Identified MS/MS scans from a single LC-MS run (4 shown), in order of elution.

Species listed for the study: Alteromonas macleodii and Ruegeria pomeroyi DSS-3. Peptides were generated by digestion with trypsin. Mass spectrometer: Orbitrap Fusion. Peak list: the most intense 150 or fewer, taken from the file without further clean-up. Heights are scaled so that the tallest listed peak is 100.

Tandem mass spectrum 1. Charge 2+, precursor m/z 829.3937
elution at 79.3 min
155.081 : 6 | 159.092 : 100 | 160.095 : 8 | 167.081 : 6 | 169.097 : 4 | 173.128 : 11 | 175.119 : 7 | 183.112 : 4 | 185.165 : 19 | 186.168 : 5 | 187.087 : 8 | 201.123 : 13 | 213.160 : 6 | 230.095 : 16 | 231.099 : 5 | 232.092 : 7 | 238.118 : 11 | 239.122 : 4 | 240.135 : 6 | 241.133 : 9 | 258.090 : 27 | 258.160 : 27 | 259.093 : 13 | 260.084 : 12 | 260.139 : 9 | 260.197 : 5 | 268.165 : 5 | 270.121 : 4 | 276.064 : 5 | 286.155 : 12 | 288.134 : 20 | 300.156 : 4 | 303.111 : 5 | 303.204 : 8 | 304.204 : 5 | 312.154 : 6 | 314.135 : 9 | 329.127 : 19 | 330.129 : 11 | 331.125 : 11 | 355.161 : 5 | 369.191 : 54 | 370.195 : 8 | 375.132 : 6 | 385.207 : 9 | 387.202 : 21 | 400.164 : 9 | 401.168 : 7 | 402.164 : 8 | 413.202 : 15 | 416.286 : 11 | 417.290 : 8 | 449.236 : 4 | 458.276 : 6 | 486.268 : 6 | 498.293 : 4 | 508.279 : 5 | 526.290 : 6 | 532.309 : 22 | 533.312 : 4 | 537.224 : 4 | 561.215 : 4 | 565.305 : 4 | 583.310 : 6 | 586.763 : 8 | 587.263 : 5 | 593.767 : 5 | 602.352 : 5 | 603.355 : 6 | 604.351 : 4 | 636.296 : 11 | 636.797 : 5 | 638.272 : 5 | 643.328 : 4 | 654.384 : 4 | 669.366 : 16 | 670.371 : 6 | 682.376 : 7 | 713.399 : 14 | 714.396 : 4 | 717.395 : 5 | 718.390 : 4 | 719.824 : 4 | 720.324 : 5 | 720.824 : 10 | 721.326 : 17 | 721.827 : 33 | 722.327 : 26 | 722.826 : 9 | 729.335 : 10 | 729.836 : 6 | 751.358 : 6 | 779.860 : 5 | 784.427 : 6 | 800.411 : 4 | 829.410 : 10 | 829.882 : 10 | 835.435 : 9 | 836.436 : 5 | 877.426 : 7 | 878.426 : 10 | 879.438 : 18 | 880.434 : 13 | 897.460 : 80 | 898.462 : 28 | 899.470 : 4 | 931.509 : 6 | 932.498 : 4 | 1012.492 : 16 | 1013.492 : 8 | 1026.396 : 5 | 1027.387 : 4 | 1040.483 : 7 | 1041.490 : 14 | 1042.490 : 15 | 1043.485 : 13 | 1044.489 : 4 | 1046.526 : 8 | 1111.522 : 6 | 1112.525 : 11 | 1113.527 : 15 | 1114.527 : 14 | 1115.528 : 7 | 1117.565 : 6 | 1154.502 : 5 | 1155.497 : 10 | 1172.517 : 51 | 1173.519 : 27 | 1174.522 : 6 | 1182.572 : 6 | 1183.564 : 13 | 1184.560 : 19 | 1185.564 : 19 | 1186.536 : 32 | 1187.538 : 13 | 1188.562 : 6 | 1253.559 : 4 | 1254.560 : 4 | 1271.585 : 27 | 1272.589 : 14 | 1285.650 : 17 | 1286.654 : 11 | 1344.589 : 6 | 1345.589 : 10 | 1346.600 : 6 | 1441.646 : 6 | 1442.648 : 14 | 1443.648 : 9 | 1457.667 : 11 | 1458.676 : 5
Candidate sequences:
1. VTWVC(cam)DPMHGNTIK [confident, 99%]
Mods: carbamidomethylation on C5
Elemental formula: C72H112N20O21S2
Mass error: -1.4 ppm
Source protein: Phospho-2-dehydro-3-deoxyheptonate aldolase (SPO1942, Q5LS28)
Protein positions: 353-366
Peak assignments:
| m/z | ion |
|---|---|
| 159.09 | W immonium |
| 160.10 | W immonium 13C |
| 173.13 | a2 |
| 183.11 | b2-H2O |
| 201.12 | b2 |
| 258.16 | int. WV-CO |
| 260.14 | int. TW-CO |
| 260.20 | y2 |
| 270.12 | int. TW-H2O |
| 276.06 | int. C(cam)D |
| 286.16 | int. WV |
| 288.13 | int. TW |
| 369.19 | b3-H2O |
| 370.20 | b3-H2O 13C |
| 375.13 | int. VC(cam)D |
| 387.20 | b3 |
| 449.24 | y8^2 |
| 458.28 | a4 |
| 486.27 | b4 |
| 532.31 | y5 |
| 533.31 | y5 13C |
| 537.22 | int. PMHGN |
| 561.22 | int. WVC(cam)D |
| 586.76 | y10^2 |
| 587.26 | y10^2 13C |
| 636.30 | y11^2 |
| 636.80 | y11^2 13C |
| 638.27 | int. PMHGNT |
| 669.37 | y6 |
| 670.37 | y6 13C |
| 720.32 | y12-H2O^2 |
| 720.82 | y12-NH3^2 |
| 729.34 | y12^2 |
| 729.84 | y12^2 13C |
| 779.86 | y13^2 |
| 800.41 | y7 |
| 897.46 | y8 |
| 898.46 | y8 13C |
| 899.47 | y8 13C2 |
| 1012.49 | y9 |
| 1013.49 | y9 13C |
| 1154.50 | y10-H2O |
| 1155.50 | y10-NH3 |
| 1172.52 | y10 |
| 1173.52 | y10 13C |
| 1174.52 | y10 13C2 |
| 1254.56 | y11-NH3 |
| 1271.59 | y11 |
| 1272.59 | y11 13C |
| 1457.67 | y12 |
| 1458.68 | y12 13C |

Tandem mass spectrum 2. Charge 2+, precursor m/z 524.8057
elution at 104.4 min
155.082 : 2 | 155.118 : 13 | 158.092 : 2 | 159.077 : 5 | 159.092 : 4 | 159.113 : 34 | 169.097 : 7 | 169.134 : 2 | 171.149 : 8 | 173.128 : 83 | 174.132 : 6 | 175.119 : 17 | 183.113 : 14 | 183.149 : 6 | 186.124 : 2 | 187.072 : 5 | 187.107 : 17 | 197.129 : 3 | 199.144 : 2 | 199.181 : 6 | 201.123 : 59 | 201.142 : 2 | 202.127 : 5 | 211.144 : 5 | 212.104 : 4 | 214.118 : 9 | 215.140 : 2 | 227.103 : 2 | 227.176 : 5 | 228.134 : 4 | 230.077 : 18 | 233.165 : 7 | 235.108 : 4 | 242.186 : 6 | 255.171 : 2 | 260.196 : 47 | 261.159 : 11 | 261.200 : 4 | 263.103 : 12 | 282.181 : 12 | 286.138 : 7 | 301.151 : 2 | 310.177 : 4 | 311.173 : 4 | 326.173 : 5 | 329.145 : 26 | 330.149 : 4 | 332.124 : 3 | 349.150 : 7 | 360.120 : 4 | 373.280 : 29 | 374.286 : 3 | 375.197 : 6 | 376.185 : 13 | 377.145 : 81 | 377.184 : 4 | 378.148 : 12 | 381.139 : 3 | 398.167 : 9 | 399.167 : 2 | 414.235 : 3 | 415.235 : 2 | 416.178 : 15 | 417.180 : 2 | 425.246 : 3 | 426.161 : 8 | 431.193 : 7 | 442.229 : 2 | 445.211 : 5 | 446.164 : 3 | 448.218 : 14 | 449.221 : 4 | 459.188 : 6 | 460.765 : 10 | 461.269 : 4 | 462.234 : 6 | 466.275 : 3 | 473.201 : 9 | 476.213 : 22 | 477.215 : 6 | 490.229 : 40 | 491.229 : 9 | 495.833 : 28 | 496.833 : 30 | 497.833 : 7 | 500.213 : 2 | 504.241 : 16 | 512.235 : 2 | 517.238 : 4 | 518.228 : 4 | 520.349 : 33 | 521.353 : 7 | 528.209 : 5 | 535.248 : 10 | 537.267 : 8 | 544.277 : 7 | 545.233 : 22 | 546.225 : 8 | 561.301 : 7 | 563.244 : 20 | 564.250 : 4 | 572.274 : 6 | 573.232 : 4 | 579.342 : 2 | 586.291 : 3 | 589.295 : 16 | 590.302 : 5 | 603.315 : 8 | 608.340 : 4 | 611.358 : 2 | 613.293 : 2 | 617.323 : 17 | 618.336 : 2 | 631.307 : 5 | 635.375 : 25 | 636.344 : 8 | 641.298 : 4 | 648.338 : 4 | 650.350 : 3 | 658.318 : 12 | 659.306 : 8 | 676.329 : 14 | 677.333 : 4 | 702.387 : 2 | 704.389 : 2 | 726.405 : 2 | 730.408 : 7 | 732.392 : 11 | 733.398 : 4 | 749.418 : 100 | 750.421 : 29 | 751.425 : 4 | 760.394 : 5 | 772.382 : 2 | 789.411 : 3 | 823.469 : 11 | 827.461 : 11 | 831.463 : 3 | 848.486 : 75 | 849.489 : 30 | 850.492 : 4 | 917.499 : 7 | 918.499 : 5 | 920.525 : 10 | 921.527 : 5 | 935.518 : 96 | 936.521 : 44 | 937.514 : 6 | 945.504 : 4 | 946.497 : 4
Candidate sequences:
1. LSVNDFIIK [confident, 99%]
Mods: none
Elemental formula: C49H81N11O14
Mass error: +0.4 ppm
Source protein: Acetyltransferase component of pyruvate dehydrogenase complex (pdhC, Q5LR87)
Protein positions: 265-273
Peak assignments:
| m/z | ion |
|---|---|
| 159.11 | int. SV-CO |
| 169.10 | int. SV-H2O |
| 173.13 | a2 |
| 174.13 | a2 13C |
| 183.11 | b2-H2O |
| 186.12 | int. VN-CO |
| 187.11 | int. SV |
| 199.18 | int. II-CO |
| 201.12 | b2 |
| 202.13 | b2 13C |
| 214.12 | int. VN |
| 227.18 | int. II |
| 230.08 | int. ND |
| 233.17 | int. FI-CO |
| 235.11 | int. DF-CO |
| 242.19 | y2-H2O |
| 260.20 | y2 |
| 261.16 | int. FI |
| 261.20 | y2 13C |
| 263.10 | int. DF |
| 282.18 | b3-H2O |
| 301.15 | int. SVN |
| 329.15 | int. VND |
| 330.15 | int. VND 13C |
| 373.28 | y3 |
| 374.29 | y3 13C |
| 376.19 | int. DFI |
| 377.15 | int. NDF |
| 378.15 | int. NDF 13C |
| 414.24 | b4 |
| 415.24 | b4 13C |
| 416.18 | int. SVND |
| 417.18 | int. SVND 13C |
| 476.21 | int. VNDF |
| 477.22 | int. VNDF 13C |
| 490.23 | int. NDFI |
| 491.23 | int. NDFI 13C |
| 512.24 | b5-NH3 |
| 520.35 | y4 |
| 521.35 | y4 13C |
| 635.38 | y5 |
| 648.34 | a6 |
| 658.32 | b6-H2O |
| 659.31 | b6-NH3 |
| 676.33 | b6 |
| 677.33 | b6 13C |
| 732.39 | y6-NH3 |
| 733.40 | y6-NH3 13C |
| 749.42 | y6 |
| 750.42 | y6 13C |
| 751.43 | y6 13C2 |
| 772.38 | b7-NH3 |
| 789.41 | b7 |
| 831.46 | y7-NH3 |
| 848.49 | y7 |
| 849.49 | y7 13C |
| 850.49 | y7 13C2 |
| 935.52 | y8 |
| 936.52 | y8 13C |

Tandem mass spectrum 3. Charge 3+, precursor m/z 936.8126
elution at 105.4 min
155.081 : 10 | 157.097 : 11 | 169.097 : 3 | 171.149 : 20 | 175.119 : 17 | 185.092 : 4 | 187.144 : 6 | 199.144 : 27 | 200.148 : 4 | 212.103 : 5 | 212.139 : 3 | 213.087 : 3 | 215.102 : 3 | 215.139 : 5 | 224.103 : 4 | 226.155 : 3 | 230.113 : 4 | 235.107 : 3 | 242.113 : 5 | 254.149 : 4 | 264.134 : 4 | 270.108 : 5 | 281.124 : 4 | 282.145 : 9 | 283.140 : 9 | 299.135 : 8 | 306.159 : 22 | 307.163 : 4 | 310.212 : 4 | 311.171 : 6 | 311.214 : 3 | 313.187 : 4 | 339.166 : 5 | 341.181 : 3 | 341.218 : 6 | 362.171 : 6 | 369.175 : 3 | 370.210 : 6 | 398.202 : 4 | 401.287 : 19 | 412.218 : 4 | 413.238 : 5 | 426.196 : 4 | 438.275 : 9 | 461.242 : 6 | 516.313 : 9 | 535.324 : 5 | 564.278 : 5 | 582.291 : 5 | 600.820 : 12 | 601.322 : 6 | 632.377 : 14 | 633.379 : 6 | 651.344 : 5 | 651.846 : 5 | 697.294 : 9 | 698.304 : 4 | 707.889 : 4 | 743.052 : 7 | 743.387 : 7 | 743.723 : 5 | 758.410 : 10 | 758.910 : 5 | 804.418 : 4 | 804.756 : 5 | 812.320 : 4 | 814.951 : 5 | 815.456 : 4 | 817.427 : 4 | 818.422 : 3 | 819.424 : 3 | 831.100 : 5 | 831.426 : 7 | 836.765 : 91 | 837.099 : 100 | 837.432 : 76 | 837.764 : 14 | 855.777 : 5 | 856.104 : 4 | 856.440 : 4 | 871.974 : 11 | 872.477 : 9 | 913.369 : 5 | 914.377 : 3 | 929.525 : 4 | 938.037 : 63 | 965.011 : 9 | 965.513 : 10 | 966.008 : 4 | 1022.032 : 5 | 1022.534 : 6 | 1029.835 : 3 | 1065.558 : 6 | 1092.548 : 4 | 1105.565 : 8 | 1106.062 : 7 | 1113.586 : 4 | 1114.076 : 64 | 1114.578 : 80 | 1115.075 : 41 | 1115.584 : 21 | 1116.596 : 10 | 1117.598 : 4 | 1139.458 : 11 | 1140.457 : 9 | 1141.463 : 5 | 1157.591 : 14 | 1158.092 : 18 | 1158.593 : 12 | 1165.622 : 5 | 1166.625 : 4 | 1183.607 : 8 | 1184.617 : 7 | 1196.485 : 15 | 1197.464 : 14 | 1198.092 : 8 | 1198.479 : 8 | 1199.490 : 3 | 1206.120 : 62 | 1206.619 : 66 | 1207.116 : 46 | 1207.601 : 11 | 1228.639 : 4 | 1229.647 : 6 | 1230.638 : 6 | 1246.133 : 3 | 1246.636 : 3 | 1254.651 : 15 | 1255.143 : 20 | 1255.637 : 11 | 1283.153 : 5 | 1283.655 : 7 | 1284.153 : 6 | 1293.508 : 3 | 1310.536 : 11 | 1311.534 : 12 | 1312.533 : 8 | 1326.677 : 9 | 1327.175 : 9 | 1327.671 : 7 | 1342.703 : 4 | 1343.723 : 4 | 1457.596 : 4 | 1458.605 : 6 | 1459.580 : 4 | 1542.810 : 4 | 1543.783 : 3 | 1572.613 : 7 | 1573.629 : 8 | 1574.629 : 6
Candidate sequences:
1. GVSGPPSPSNWNLTLTPGTASRDDLIR [confident, 99%]
Mods: none
Elemental formula: C121H194N36O41
Mass error: -1.5 ppm
Source protein: PmbA (SPO3442, Q5LMX0)
Protein positions: 358-384
Peak assignments:
| m/z | ion |
|---|---|
| 157.10 | b2 |
| 175.12 | y1 |
| 212.10 | int. GTA-H2O |
| 224.10 | int. SGP-H2O |
| 230.11 | int. GTA |
| 242.11 | int. SGP |
| 264.13 | int. PPS-H2O |
| 281.12 | int. PSN-H2O |
| 282.15 | int. PPS |
| 283.14 | b4-H2O |
| 299.14 | int. PSN |
| 339.17 | int. SGPP |
| 341.18 | int. VSGP |
| 369.18 | int. PSPS |
| 370.21 | a5 |
| 398.20 | b5 |
| 401.29 | y3 |
| 413.24 | int. TLTP |
| 516.31 | y4 |
| 564.28 | b7-H2O |
| 582.29 | b7 |
| 600.82 | y11^2 |
| 601.32 | y11^2 13C |
| 651.34 | y12^2 |
| 651.85 | y12^2 13C |
| 707.89 | y13^2 |
| 758.41 | y14^2 |
| 758.91 | y14^2 13C |
| 814.95 | y15^2 |
| 815.46 | y15^2 13C |
| 855.78 | y24^3 |
| 856.10 | y24^3 13C |
| 856.44 | y24^3 13C2 |
| 871.97 | y16^2 |
| 872.48 | y16^2 13C |
| 965.01 | y17^2 |
| 965.51 | y17^2 13C |
| 966.01 | y17^2 13C2 |
| 1022.03 | y18^2 |
| 1022.53 | y18^2 13C |
| 1065.56 | y19^2 |
| 1105.57 | y20-NH3^2 |
| 1106.06 | y20-NH3^2 13C |
| 1114.08 | y20^2 |
| 1114.58 | y20^2 13C |
| 1115.08 | y20^2 13C2 |
| 1115.58 | y20^2 13C3 |
| 1157.59 | y21^2 |
| 1158.09 | y21^2 13C |
| 1158.59 | y21^2 13C2 |
| 1183.61 | y11-NH3 |
| 1184.62 | y11-NH3 13C |
| 1206.12 | y22^2 |
| 1206.62 | y22^2 13C |
| 1207.12 | y22^2 13C2 |
| 1246.13 | y23-NH3^2 |
| 1246.64 | y23-NH3^2 13C |
| 1254.65 | y23^2 |
| 1255.14 | y23^2 13C |
| 1255.64 | y23^2 13C2 |
| 1283.15 | y24^2 |
| 1283.66 | y24^2 13C |
| 1284.15 | y24^2 13C2 |
| 1326.68 | y25^2 |
| 1327.18 | y25^2 13C |
| 1327.67 | y25^2 13C2 |

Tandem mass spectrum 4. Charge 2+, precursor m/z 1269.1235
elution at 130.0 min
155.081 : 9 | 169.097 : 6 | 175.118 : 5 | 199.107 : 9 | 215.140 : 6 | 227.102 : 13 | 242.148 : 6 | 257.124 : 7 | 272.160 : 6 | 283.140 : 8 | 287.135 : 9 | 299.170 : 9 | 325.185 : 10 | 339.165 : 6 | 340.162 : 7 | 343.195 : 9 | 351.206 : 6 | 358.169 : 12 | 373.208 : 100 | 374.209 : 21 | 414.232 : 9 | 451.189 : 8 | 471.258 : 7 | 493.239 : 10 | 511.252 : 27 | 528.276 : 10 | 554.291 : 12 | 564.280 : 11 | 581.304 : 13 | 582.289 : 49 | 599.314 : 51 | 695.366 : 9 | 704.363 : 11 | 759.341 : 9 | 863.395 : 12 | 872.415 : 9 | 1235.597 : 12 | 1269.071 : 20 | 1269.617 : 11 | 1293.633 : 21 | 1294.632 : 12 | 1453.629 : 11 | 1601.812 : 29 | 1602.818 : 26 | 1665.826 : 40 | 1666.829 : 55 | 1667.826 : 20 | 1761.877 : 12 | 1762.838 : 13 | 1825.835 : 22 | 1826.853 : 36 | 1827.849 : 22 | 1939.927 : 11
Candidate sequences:
1. AGITANAIC(cam)PGYIATEMVM(ox)AIPEK [fairly confident, 85%]
2. other [doubtful, 15%]
Mods: carbamidomethylation on C9 and oxidation on M19
Elemental formula: C110H181N27O35S3
Mass error: -2.0 ppm
Source protein: Acetoacetyl-CoA reductase (phbB, Q5LXA9)
Protein positions: 168-191
Peak assignments:
| m/z | ion |
|---|---|
| 155.08 | int. PG |
| 199.11 | int. PE-CO |
| 215.14 | int. IT |
| 227.10 | int. PE |
| 242.15 | b3 |
| 257.12 | int. ANA |
| 272.16 | int. GIT |
| 287.14 | int. TAN |
| 299.17 | int. NAI |
| 325.19 | b4-H2O |
| 343.20 | b4 |
| 358.17 | int. TANA |
| 373.21 | y3 |
| 374.21 | y3 13C |
| 414.23 | b5 |
| 511.25 | b6-NH3 |
| 528.28 | b6 |
| 581.30 | b7-H2O |
| 582.29 | b7-NH3 |
| 599.31 | b7 |
| 695.37 | b8-NH3 |
| 704.36 | y6 |
| 872.42 | b9 |
| 1235.60 | y11 |
| 1601.81 | y15-CH4SO |
| 1602.82 | y15-CH4SO 13C |
| 1665.83 | y15 |
| 1666.83 | y15 13C |
| 1667.83 | y15 13C2 |
| 1825.84 | y16 |
| 1826.85 | y16 13C |
| 1827.85 | y16 13C2 |